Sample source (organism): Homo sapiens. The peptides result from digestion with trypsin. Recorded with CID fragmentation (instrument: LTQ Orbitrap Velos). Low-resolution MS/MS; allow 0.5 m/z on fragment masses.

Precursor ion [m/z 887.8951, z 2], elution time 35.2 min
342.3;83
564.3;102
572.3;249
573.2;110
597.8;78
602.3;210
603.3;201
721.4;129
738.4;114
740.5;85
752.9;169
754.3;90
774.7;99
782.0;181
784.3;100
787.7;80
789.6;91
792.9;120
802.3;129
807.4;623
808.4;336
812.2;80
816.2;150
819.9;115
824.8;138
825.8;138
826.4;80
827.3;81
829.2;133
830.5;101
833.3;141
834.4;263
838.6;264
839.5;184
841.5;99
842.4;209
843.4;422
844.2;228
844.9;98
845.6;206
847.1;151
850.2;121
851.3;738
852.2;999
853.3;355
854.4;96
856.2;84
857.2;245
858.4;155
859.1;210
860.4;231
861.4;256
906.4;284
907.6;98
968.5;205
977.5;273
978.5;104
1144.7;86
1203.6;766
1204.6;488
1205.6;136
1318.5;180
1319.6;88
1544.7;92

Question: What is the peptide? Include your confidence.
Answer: VIEDDPEAVY[+79.9663]TTTGGK
Confidence: 95%

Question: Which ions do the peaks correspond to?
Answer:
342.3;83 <b3>
564.3;102 <y6>
572.3;249 <b5>
573.2;110 <b5 M+1>
597.8;78 <none>
602.3;210 <y11^2+>
603.3;201 <none>
721.4;129 <none>
738.4;114 <none>
740.5;85 <none>
752.9;169 <none>
754.3;90 <none>
774.7;99 <none>
782.0;181 <y14^2+>
784.3;100 <none>
787.7;80 <none>
789.6;91 <none>
792.9;120 <none>
802.3;129 <none>
807.4;623 <y7>
808.4;336 <y7 M+1>
812.2;80 <none>
816.2;150 <none>
819.9;115 <none>
824.8;138 <none>
825.8;138 <none>
826.4;80 <none>
827.3;81 <none>
829.2;133 <none>
830.5;101 <none>
833.3;141 <none>
834.4;263 <none>
838.6;264 <y15^2+>
839.5;184 <none>
841.5;99 <a8>
842.4;209 <none>
843.4;422 <none>
844.2;228 <none>
844.9;98 <none>
845.6;206 <none>
847.1;151 <none>
850.2;121 <none>
851.3;738 <b8-H2O>
852.2;999 <none>
853.3;355 <none>
854.4;96 <none>
856.2;84 <none>
857.2;245 <none>
858.4;155 <none>
859.1;210 <none>
860.4;231 <none>
861.4;256 <none>
906.4;284 <y8>
907.6;98 <y8 M+1>
968.5;205 <b9>
977.5;273 <y9>
978.5;104 <y9 M+1>
1144.7;86 <none>
1203.6;766 <y11>
1204.6;488 <y11 M+1>
1205.6;136 <none>
1318.5;180 <y12>
1319.6;88 <y12 M+1>
1544.7;92 <none>

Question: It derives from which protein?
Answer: Ephrin type-A receptor 7 (EPHA7, Q15375), residues 782 to 797.

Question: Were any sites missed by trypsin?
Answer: The peptide contains none.

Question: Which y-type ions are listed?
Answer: y6, y7, y8, y9, y11, y12, y14 and y15.

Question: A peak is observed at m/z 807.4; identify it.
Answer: The ion at m/z 807.4 is y7, corresponding to the last 7 residues (YTTTGGK), charge 1+.